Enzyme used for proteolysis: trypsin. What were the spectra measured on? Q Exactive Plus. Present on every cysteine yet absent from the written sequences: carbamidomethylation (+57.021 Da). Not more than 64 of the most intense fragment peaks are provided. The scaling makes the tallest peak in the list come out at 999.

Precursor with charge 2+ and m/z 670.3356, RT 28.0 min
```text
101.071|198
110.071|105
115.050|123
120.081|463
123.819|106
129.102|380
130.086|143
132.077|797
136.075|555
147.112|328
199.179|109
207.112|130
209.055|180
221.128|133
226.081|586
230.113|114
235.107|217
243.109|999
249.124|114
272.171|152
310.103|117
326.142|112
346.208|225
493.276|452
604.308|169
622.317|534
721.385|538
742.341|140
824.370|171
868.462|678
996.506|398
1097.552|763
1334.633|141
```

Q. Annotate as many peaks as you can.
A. 101.071 [Imm-Q], 120.081 [Imm-F], 129.102 [y1-H2O], 130.086 [y1-NH3], 147.112 [y1], 226.081 [b2-NH3], 230.113 [int QT], 243.109 [b2], 326.142 [b3-H2O], 346.208 [y3], 493.276 [y4], 604.308 [y5-H2O], 622.317 [y5], 721.385 [y6], 868.462 [y7], 996.506 [y8], 1097.552 [y9]

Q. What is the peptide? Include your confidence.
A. NQTQFVEFAQK (prob. 99%)

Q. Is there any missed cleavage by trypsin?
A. No site was missed.

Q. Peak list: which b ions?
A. b2.

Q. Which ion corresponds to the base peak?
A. m/z 243.109 = b2; the first 2 residues (NQ), charge 1+.

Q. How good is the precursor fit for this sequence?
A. The calculated value is m/z 670.3357, and the resulting error is -0.1 ppm.